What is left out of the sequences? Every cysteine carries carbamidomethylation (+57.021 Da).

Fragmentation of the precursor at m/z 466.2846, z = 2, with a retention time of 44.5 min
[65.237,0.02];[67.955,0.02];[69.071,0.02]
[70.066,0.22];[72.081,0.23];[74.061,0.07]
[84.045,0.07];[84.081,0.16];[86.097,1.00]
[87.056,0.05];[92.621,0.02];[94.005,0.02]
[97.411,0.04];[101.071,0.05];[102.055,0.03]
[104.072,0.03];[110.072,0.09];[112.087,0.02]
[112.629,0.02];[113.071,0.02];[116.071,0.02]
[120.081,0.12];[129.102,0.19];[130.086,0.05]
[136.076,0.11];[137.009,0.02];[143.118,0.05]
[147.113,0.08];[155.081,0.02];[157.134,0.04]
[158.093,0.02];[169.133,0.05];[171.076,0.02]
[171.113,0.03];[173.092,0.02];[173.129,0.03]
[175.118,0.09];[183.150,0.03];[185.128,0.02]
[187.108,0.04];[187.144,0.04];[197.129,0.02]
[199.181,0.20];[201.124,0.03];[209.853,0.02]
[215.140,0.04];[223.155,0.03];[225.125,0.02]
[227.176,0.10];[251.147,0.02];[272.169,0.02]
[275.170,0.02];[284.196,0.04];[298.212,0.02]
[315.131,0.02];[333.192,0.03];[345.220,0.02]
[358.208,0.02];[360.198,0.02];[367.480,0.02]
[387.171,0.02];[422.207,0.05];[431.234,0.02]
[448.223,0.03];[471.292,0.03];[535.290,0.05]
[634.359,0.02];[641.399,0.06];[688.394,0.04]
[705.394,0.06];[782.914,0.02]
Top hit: LLAVLM[+15.9949]QK
Certainty: 99%
Close rivals: none close
Modifications: oxidation on M6
Calculated mass: 930.5572 Da
Error: -2.8 ppm
Bonds covered: 6 of 7
Precursor neutral mass: 930.555 Da
Order not fixed by the main ion series: none
What each peak is: 86.097 -> immonium L/I | 72.081 -> immonium V | 199.181 -> a2 | 129.102 -> y1-H2O | 84.081 -> immonium K-NH3 | 227.176 -> b2 | 147.113 -> y1 | 84.045 -> immonium Q-NH3 | 705.394 -> y6 | 641.399 -> y6-CH4SO | 535.290 -> y4 | 130.086 -> y1-NH3 | 143.118 -> internal AV-CO | 422.207 -> y3 | 101.071 -> immonium Q | 284.196 -> internal LAV | 157.134 -> internal LA-CO | 471.292 -> y4-CH4SO | 171.113 -> internal AV | 360.198 -> internal VLM[+15.9949] | 634.359 -> y5 | 298.212 -> b3 | 358.208 -> y3-CH4SO | 275.170 -> y2 | 185.128 -> internal LA | 431.234 -> internal AVLM[+15.9949]

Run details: Cleaved with trypsin. Fragment spectra were generated by HCD and measured on Q Exactive.